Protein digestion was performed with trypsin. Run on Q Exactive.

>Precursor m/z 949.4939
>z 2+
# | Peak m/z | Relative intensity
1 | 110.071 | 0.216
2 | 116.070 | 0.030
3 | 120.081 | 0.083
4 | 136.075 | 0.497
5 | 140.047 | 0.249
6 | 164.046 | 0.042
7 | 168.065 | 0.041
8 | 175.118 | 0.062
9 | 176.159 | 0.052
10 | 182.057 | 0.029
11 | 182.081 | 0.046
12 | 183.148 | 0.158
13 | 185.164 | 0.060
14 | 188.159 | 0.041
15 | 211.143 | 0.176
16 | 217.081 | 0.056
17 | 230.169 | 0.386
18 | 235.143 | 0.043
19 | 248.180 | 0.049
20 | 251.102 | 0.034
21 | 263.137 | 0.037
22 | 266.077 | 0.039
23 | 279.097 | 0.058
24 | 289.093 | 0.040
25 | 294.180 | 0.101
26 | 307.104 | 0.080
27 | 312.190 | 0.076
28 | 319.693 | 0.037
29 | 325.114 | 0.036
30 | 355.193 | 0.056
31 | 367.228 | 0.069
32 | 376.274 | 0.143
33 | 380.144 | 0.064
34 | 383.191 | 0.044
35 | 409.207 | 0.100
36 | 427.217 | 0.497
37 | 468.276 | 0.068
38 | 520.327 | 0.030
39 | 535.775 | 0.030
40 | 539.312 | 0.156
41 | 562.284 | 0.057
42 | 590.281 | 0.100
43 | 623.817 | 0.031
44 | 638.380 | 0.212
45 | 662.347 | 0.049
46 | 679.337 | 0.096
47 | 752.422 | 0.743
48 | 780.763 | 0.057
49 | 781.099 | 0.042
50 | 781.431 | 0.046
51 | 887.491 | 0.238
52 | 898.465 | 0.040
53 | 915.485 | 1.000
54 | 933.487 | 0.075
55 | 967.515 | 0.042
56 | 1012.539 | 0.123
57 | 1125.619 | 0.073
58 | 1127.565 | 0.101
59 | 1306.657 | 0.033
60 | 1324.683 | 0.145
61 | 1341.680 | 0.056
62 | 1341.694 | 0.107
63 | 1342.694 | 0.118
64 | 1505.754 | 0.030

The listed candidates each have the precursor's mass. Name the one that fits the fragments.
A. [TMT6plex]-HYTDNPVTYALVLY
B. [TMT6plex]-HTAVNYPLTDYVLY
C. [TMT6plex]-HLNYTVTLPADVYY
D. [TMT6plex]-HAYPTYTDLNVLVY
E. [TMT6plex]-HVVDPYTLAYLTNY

The answer is B, [TMT6plex]-HTAVNYPLTDYVLY. Matching b and y ions: 2 for A, 10 for B, 2 for C, 2 for D and 2 for E.

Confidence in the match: 0.99
Explained peaks:
mz,ion
110.071,H immonium
136.075,Y immonium
182.081,y1
183.148,internal PL-CO
211.143,internal PL
217.081,internal TD
230.169,cleaved tag
235.143,internal YV-CO
251.102,internal DY-CO
263.137,internal YV
279.097,internal DY
294.180,internal PLT-H2O
312.190,internal PLT
367.228,b1
380.144,internal TDY
427.217,internal PLTD
468.276,b2
539.312,b3
590.281,internal PLTDY
638.380,b4
662.347,b10-H2O^2
752.422,b5
887.491,a6
898.465,b6-NH3
915.485,b6
1012.539,b7
1125.619,b8
1341.694,b10
1342.694,b10 iso1